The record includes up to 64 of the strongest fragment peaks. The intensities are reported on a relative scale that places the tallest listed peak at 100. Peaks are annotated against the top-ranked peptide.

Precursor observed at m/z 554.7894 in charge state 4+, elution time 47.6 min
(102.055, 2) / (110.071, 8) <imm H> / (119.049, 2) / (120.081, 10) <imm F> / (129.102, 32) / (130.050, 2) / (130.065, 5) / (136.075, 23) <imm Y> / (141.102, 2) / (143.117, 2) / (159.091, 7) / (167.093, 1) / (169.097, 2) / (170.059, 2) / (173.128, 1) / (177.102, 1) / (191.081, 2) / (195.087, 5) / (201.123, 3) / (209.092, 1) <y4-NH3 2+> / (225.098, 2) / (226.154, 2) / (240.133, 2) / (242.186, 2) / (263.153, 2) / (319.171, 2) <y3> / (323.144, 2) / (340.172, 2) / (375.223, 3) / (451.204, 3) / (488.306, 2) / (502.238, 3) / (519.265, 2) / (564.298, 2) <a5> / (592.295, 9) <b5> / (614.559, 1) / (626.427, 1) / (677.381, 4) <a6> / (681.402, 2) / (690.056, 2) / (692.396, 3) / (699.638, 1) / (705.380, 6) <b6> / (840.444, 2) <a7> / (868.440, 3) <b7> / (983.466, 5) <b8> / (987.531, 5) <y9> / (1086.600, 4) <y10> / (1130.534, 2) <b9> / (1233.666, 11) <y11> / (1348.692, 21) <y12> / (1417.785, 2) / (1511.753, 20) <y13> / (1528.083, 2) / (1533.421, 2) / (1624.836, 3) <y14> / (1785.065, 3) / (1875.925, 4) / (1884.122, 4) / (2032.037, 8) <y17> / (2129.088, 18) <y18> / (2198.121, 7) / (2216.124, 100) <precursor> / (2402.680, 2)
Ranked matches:
1) SPNRHLYDFVGNIRLDGRS (0.99)
Chemical formula: C96H150N32O29
Precursor error: +1.7 ppm
Protein match: Probable phospholipid-transporting ATPase IA (ATP8A1, Q29449)
Protein positions: 223-241
Observed mass: 2215.128 Da
Order taken from the database: N3-H5, G11-D16, G17-S19

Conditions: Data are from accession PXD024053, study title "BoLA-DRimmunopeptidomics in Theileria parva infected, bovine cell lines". Organism: Bos taurus. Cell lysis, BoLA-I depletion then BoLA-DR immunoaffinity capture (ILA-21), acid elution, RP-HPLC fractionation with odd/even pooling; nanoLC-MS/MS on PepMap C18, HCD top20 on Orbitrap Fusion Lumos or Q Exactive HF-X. No protease was used to prepare these peptides.